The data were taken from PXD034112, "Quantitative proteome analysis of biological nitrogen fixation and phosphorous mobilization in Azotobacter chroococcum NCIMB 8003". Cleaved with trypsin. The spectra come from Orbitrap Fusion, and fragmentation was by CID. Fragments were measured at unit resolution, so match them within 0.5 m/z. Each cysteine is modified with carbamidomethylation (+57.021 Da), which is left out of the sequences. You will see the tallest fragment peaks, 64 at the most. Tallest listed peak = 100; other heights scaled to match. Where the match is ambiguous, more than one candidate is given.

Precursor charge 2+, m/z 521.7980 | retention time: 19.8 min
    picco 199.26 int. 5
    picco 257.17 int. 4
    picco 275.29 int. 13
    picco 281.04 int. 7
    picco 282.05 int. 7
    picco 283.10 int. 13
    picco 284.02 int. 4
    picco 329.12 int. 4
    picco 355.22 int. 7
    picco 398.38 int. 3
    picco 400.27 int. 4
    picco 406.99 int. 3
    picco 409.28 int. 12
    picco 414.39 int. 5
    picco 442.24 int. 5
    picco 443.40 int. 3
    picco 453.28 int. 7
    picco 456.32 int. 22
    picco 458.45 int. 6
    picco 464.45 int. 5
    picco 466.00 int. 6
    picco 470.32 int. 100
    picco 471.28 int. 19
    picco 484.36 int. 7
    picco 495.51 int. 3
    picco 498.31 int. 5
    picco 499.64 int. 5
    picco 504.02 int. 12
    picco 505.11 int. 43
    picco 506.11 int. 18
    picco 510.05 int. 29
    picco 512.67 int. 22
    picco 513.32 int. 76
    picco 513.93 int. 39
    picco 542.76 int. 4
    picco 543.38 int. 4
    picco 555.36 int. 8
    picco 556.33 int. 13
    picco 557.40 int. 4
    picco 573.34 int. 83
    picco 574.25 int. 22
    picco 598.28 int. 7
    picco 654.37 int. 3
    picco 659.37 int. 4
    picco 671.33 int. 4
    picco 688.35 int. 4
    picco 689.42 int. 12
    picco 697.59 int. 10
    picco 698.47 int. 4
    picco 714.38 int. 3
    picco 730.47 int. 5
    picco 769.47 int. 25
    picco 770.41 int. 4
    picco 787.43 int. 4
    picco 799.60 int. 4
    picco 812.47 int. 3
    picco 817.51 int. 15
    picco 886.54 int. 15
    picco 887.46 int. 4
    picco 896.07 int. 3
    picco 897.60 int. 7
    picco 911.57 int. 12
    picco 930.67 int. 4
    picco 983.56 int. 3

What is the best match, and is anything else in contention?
{"RVVDQVNGR": "99%"}

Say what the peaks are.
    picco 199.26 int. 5 [unknown]
    picco 257.17 int. 4 [unknown]
    picco 275.29 int. 13 [unknown]
    picco 281.04 int. 7 [unknown]
    picco 282.05 int. 7 [unknown]
    picco 283.10 int. 13 [unknown]
    picco 284.02 int. 4 [unknown]
    picco 329.12 int. 4 [y3-NH3]
    picco 355.22 int. 7 [b3]
    picco 398.38 int. 3 [unknown]
    picco 400.27 int. 4 [unknown]
    picco 406.99 int. 3 [unknown]
    picco 409.28 int. 12 [unknown]
    picco 414.39 int. 5 [unknown]
    picco 442.24 int. 5 [unknown]
    picco 443.40 int. 3 [unknown]
    picco 453.28 int. 7 [b4-NH3]
    picco 456.32 int. 22 [unknown]
    picco 458.45 int. 6 [unknown]
    picco 464.45 int. 5 [unknown]
    picco 466.00 int. 6 [unknown]
    picco 470.32 int. 100 [b4]
    picco 471.28 int. 19 [b4 13C]
    picco 484.36 int. 7 [unknown]
    picco 495.51 int. 3 [unknown]
    picco 498.31 int. 5 [unknown]
    picco 499.64 int. 5 [unknown]
    picco 504.02 int. 12 [unknown]
    picco 505.11 int. 43 [unknown]
    picco 506.11 int. 18 [unknown]
    picco 510.05 int. 29 [unknown]
    picco 512.67 int. 22 [prec-H2O^2+]
    picco 513.32 int. 76 [unknown]
    picco 513.93 int. 39 [unknown]
    picco 542.76 int. 4 [unknown]
    picco 543.38 int. 4 [unknown]
    picco 555.36 int. 8 [unknown]
    picco 556.33 int. 13 [y5-NH3]
    picco 557.40 int. 4 [y5-NH3 13C]
    picco 573.34 int. 83 [y5]
    picco 574.25 int. 22 [y5 13C]
    picco 598.28 int. 7 [b5]
    picco 654.37 int. 3 [unknown]
    picco 659.37 int. 4 [unknown]
    picco 671.33 int. 4 [y6-NH3]
    picco 688.35 int. 4 [y6]
    picco 689.42 int. 12 [unknown]
    picco 697.59 int. 10 [b6]
    picco 698.47 int. 4 [b6 13C]
    picco 714.38 int. 3 [unknown]
    picco 730.47 int. 5 [unknown]
    picco 769.47 int. 25 [y7-H2O]
    picco 770.41 int. 4 [unknown]
    picco 787.43 int. 4 [y7]
    picco 799.60 int. 4 [unknown]
    picco 812.47 int. 3 [unknown]
    picco 817.51 int. 15 [unknown]
    picco 886.54 int. 15 [y8]
    picco 887.46 int. 4 [y8 13C]
    picco 896.07 int. 3 [unknown]
    picco 897.60 int. 7 [unknown]
    picco 911.57 int. 12 [unknown]
    picco 930.67 int. 4 [unknown]
    picco 983.56 int. 3 [unknown]

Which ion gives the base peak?
m/z 470.32 is assigned as b4, that is, the first 4 residues (RVVD), charge 1+.

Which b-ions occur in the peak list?
b3, b4, b5 and b6.